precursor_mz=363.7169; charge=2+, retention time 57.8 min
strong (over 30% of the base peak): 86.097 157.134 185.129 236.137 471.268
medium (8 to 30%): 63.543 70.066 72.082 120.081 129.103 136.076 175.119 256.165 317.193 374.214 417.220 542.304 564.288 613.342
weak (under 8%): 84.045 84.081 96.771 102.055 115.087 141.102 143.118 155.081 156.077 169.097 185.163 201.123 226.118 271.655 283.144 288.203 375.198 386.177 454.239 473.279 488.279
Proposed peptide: IAAPGAAR (99%)
Calculated monoisotopic mass: 725.4184 Da
Matched intensity: 74%
Observed mass: 725.419 Da
Cleavage: one end was not made by the enzyme
Residues whose order the peaks leave open: none
Fragment matches: 86.097 imm L/I | 185.129 b2 | 471.268 y5 | 236.137 y5(2+) | 157.134 a2 | 542.304 y6 | 613.342 y7 | 175.119 y1 | 70.066 imm P | 374.214 y4 | 256.165 b3 | 317.193 y3 | 226.118 int APG | 271.655 y6(2+) | 454.239 y5-NH3 | 169.097 int AP | 141.102 int AP-CO | 155.081 int PG

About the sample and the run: Digestion protease: trypsin. The measurements used Q Exactive as the mass spectrometer and HCD for fragmentation.